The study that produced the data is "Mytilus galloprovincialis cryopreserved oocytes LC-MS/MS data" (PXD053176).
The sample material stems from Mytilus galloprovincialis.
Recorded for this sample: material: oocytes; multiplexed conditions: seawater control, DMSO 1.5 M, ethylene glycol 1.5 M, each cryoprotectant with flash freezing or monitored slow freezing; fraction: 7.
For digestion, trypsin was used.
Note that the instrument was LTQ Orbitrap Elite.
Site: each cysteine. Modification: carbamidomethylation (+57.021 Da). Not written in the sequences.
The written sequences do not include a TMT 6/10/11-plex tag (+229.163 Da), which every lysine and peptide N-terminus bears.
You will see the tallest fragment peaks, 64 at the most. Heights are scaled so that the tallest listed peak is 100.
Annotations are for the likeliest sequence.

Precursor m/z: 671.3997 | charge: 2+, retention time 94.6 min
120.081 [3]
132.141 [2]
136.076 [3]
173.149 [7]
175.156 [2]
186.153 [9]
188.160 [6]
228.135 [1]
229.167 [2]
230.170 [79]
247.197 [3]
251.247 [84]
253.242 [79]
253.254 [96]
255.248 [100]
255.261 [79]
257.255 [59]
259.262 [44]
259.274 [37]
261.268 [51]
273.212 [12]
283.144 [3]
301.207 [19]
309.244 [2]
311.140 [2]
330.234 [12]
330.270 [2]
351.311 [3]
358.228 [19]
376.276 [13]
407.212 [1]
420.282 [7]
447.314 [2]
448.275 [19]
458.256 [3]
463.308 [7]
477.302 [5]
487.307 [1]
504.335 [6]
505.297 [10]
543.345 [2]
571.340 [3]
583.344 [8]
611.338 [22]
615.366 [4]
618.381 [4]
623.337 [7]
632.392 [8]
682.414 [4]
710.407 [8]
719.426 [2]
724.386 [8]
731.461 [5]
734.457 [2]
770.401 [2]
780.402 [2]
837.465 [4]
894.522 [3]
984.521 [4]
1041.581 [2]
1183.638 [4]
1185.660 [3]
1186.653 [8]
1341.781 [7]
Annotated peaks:
120.081: F immonium
136.076: Y immonium
230.170: tag ion
273.212: a1
301.207: b1
376.276: y1
420.282: a2
448.275: b2
487.307: y2-17
504.335: y2
583.344: a3
611.338: b3
615.366: y3-17
632.392: y3
682.414: a4
710.407: b4
731.461: y4
894.522: y5
Match: AFYVQQK, 0.90
Formula: C58[13C]8H102N12[15N]2O15
Monoisotopic mass: 1340.7858 Da
Error: -0.7 ppm
Share of listed intensity explained: 22%
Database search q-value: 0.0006
Protein match: Uncharacterized protein (MGAL_10B045566, A0A8B6FZ61)
Measured neutral mass: 1340.785 Da
Likely co-fragmented peptide: QFLTCSK/2 at m/z 671.38, with y2 463.308, b2 505.297, b3 618.381, y3 623.337, b4 719.426, y4 724.386, y5 837.465